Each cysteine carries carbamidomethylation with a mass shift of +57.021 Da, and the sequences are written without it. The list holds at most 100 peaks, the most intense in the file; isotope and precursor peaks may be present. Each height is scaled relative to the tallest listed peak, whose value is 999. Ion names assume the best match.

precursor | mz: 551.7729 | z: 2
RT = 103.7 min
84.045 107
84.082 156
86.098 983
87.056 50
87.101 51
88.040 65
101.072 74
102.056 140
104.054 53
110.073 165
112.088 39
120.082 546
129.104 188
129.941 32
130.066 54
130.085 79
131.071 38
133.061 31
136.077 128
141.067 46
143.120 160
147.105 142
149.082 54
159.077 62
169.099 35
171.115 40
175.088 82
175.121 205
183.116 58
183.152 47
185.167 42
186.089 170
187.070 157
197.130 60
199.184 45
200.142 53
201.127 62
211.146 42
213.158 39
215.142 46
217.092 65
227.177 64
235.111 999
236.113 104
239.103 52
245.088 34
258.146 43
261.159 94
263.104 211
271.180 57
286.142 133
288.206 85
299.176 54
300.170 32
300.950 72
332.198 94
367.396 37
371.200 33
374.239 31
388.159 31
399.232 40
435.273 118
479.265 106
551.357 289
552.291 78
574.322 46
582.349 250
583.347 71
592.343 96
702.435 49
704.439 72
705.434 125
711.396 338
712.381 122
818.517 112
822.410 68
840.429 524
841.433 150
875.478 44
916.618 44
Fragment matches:
imm E-H2O: 84.05
imm L/I: 86.10
imm L/I M+1: 87.10
a1: 88.04
imm E: 102.06
imm R-NH3: 112.09
imm F: 120.08
y1: 175.12
a2: 235.11
a2 M+1: 236.11
b2-H2O: 245.09
b2: 263.10
y2-NH3: 271.18
y2: 288.21
y3: 435.27
y4: 582.35
y5: 711.40
y6-H2O: 822.41
y6: 840.43
y6 M+1: 841.43
Proposed peptide: DFEEFFLR (firm)
Mods: none
Matched intensity: 52%
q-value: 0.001
Protein's organism: Homo sapiens
Peptide ends: one end was not made by the enzyme
Residues whose order the peaks leave open: D1-F2

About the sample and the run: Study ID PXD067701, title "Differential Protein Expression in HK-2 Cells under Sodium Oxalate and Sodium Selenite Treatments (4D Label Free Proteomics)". Sample source (organism): Homo sapiens. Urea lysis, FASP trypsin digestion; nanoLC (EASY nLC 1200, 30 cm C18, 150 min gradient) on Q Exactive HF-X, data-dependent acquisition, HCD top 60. The sample: strain: HK-2; material: cells. Proteins were cut into peptides with trypsin. MS/MS fragmentation: HCD.